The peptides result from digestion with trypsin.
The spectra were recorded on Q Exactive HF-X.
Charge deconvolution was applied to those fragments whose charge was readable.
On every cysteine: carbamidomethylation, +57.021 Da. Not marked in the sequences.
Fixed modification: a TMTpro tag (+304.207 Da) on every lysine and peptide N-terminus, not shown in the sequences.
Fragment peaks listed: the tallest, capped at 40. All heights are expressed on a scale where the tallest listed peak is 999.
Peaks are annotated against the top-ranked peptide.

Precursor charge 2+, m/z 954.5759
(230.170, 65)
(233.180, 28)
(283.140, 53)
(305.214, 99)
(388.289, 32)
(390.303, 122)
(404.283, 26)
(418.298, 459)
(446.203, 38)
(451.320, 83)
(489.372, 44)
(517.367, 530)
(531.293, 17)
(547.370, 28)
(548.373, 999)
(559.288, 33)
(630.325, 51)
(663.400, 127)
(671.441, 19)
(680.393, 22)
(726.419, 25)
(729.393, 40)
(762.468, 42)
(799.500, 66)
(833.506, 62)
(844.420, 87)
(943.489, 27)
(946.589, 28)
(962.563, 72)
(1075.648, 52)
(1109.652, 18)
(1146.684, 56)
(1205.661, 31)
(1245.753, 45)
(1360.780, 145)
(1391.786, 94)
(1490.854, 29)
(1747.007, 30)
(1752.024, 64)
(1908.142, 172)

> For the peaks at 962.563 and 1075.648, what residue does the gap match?
Taking the difference yields 113.085, in agreement with leucine or isoleucine (L/I), residue mass 113.084.

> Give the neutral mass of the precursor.
1907.137 Da [(m/z − 1.00728) × 2].

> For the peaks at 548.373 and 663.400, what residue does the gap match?
Difference 115.027, in line with aspartate (D) (residue mass 115.027).

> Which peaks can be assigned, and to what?
451.320 y1 | 548.373 y2 | 663.400 y3 | 762.468 y4 | 833.506 y5 | 946.589 y6 | 1109.652 y7 | 1391.786 y10 | 1490.854 y11 | 418.298 b1 | 517.367 b2 | 671.441 b4 | 799.500 b5 | 962.563 b6 | 1075.648 b7 | 1146.684 b8 | 1245.753 b9 | 1360.780 b10 | 390.303 a1 | 489.372 a2 | 1908.142 precursor | 283.140 int PGQ | 446.203 int PGQY | 559.288 int PGQYL | 630.325 int PGQYLA | 305.214 cleaved tag

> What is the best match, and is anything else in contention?
IVPGQYLAVDPK [99%]

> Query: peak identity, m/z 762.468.
The annotation at m/z 762.468 is y4, which stands for the last 4 residues (VDPK), charge 1+.

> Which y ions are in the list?
y1, y2, y3, y4, y5, y6, y7, y10 and y11.

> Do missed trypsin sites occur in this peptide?
None.